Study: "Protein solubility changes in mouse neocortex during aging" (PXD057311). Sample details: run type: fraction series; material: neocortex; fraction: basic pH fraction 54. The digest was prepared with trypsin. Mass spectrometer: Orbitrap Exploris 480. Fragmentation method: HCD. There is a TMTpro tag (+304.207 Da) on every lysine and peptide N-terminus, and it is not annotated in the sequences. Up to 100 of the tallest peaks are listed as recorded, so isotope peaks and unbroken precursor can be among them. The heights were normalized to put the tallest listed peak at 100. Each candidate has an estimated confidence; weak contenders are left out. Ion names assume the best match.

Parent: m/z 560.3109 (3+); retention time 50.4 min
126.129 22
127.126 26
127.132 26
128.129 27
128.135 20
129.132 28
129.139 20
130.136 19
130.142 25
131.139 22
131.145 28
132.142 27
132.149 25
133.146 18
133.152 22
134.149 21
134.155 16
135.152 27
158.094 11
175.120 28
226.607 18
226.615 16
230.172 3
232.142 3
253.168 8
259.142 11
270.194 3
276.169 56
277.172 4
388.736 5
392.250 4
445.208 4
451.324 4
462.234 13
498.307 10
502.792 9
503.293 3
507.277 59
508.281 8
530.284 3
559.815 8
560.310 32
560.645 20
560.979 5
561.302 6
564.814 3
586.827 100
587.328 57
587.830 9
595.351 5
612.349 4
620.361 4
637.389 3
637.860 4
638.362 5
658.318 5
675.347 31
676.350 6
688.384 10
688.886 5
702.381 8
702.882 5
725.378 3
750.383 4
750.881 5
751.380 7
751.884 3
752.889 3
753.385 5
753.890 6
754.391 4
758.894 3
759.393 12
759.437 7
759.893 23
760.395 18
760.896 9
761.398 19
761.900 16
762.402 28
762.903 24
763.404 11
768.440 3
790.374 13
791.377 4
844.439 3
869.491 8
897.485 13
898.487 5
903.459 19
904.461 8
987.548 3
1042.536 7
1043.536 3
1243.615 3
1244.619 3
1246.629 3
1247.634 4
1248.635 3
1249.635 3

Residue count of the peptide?
Residue count: 12.

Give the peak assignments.
175.120 y1 +R | 276.169 y2 +T | 462.234 y4 +GE | 675.347 y6 +NV | 790.374 y7 +D | 903.459 y8 +L | 530.284 y9^2 +R | 586.827 y10^2 +L | 392.250 b1 +S | 507.277 b2 +D | 620.361 b3 +L | 388.736 b4^2 +R | 502.792 b6^2 +LD | 637.860 b9^2 +NVG | 702.381 b10^2 +E | 158.094 y1-NH3 | 259.142 y2-NH3 | 445.208 y4-NH3 | 658.318 y6-NH3 | 1042.536 y9-NH3 | 759.437 b4-NH3 | 987.548 b6-NH3 | 560.310 p^3 | 270.194 int LR | 498.307 int DLRL | 126.129 reporter ion | 127.126 reporter ion | 127.132 reporter ion | 128.129 reporter ion | 128.135 reporter ion | 129.132 reporter ion | 129.139 reporter ion | 130.136 reporter ion | 130.142 reporter ion | 131.139 reporter ion | 131.145 reporter ion | 132.142 reporter ion | 132.149 reporter ion | 133.146 reporter ion | 133.152 reporter ion | 134.149 reporter ion | 134.155 reporter ion | 135.152 reporter ion | 277.172 y2+i | 503.293 b6^2+i | 508.281 b2+i | 560.645 p^3+i | 560.979 p^3+2i | 587.328 y10^2+i | 587.830 y10^2+2i | 638.362 b9^2+i | 676.350 y6+i | 702.882 b10^2+i | 791.377 y7+i | 904.461 y8+i | 1043.536 y9-NH3+i

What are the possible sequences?
SDLRLDNVGETR
Certainty: secure
Other possibilities: none found

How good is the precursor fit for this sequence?
The m/z should be 560.3063 in theory, so the error is +8.2 ppm.

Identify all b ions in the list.
b1, b2, b3, b4, b6, b9 and b10.